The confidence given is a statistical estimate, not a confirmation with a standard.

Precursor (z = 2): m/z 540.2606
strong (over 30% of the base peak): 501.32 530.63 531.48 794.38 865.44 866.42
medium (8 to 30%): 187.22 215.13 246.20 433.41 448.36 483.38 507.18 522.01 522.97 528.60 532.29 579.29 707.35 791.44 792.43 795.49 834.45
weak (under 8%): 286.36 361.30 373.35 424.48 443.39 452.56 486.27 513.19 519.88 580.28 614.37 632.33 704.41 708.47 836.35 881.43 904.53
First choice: TLASQMSDAR - 0.99
Mods: none; Formula: C42H74N14O17S; Calculated monoisotopic mass: 1078.5077 Da; Precursor error: -1.0 ppm; Intensity explained: 71%; Backbone bonds with an ion: 7 of 9; Measured neutral mass: 1078.507 Da; Residues whose order the peaks leave open: T1-L2, A9-R10
Peak assignments: 187.22 a2; 215.13 b2; 246.20 y2; 286.36 b3; 361.30 y3; 373.35 b4; 433.41 y8(2+); 448.36 y4; 483.38 b5-18; 501.32 b5; 531.48 precursor-18(2+); 579.29 y5; 580.28 y5+i; 614.37 b6-18; 632.33 b6; 707.35 y6; 708.47 y6+i; 794.38 y7; 795.49 y7+i; 834.45 b8; 865.44 y8; 866.42 y8+i

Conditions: The study's record names Bathymodiolus thermophilus and Bathymodiolus azoricus. Recorded for this sample: material: gill tissue. Proteins were digested with trypsin. Fragment tolerance: 0.5 m/z.